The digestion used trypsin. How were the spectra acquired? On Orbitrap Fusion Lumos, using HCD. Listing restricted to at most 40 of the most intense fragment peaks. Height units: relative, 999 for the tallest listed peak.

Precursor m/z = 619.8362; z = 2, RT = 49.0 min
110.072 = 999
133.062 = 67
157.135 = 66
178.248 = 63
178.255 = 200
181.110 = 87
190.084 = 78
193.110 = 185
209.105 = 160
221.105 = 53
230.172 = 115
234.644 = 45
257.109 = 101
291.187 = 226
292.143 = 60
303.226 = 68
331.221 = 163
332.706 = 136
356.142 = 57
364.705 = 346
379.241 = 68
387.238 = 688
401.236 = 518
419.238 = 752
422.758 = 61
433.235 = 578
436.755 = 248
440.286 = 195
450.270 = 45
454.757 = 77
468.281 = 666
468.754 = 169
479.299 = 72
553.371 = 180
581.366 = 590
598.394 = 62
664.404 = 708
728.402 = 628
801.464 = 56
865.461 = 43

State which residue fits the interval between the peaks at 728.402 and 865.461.
Observed difference: 137.059. Matching residue: histidine (H). Residue mass: 137.059.

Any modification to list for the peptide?
Yes. To report: a TMT 6/10/11-plex tag on the N-terminus and oxidation on M4.

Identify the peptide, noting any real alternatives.
[TMT6plex]-THLM[Oxidation]HAIGN (99%)

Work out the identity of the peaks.
y1 = 133.062, y2 = 190.084, b1 = 331.221, b2 = 468.281, b3 = 581.366, b4 = 728.402, b4(2+) = 364.705, b5 = 865.461, b5(2+) = 433.235, b6(2+) = 468.754, b2-18 = 450.270, b4-64 = 664.404, b5-64 = 801.464, a1 = 303.226, a2 = 440.286, a3 = 553.371, internal HA-28 = 181.110, internal HA = 209.105, internal M[Oxidation]HA = 356.142, imm. H = 110.072, cleaved tag = 230.172

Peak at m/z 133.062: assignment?
The peak at m/z 133.062 is y1: the last residue (N), charge 1+.